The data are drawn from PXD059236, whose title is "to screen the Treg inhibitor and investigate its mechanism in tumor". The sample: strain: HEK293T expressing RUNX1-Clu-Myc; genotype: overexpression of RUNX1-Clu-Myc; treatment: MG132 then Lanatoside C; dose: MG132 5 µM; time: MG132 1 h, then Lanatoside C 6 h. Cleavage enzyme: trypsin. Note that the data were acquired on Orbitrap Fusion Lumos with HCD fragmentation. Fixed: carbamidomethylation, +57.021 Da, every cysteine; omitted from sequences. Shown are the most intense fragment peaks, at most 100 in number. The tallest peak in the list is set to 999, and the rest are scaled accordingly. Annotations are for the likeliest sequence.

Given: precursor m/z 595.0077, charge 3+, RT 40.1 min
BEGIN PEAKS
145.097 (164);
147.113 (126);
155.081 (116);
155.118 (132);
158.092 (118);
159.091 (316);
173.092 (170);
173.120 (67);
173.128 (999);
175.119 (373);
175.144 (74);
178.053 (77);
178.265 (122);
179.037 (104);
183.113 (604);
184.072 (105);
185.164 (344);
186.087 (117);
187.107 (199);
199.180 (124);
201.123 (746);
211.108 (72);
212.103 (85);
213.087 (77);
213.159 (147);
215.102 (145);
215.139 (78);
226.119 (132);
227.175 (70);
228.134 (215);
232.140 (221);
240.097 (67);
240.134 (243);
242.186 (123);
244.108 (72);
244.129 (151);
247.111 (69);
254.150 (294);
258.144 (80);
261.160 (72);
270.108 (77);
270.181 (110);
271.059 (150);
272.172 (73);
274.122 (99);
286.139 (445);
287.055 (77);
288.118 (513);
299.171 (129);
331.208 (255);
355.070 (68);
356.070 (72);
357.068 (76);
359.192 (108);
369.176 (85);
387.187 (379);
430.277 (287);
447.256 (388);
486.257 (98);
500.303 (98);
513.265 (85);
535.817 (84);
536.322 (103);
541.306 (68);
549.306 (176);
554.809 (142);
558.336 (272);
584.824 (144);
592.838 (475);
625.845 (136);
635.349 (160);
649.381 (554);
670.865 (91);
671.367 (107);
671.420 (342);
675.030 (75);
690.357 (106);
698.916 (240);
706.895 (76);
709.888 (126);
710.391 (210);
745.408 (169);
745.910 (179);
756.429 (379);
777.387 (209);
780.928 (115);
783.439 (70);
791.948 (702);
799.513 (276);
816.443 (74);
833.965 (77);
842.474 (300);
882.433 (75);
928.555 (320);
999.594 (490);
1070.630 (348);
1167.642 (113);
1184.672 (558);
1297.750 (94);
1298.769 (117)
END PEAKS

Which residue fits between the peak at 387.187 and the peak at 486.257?
Gap 99.070: valine (V), residue mass 99.068.

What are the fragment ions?
145.097: int TA-28
155.081: int TA-18
158.092: y1-17
173.092: int TA
173.128: a2
175.119: y1
183.113: b2-18
185.164: int VI-28
186.087: int NA
187.107: int DV-28
201.123: b2
213.159: int VI
215.102: int DV
228.134: int IN
232.140: y2
240.134: int EK-18
242.186: int KL
254.150: b3-18
258.144: int EK
270.108: int TAD-18
286.139: int ADV
288.118: int TAD
299.171: int INA
331.208: y3
359.192: a4
369.176: b4-18
387.187: b4
430.277: y4
486.257: b5
500.303: y9(2+)
535.817: y10(2+)
536.322: y10(2+) 13C
541.306: y5-17
558.336: y5
592.838: y11(2+)
649.381: y12(2+)
671.420: y6
698.916: y13(2+)
756.429: y14(2+)
783.439: y15-17(2+)
791.948: y15(2+)
799.513: y7
833.965: y16-17(2+)
842.474: y16(2+)
928.555: y8
999.594: y9
1070.630: y10
1167.642: y11-17
1184.672: y11
1297.750: y12

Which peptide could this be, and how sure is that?
1. VTADVINAAEKLQVVGR (secure)

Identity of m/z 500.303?
The peak at m/z 500.303 belongs to y9(2+), i.e. the last 9 residues (AEKLQVVGR), charge 2+.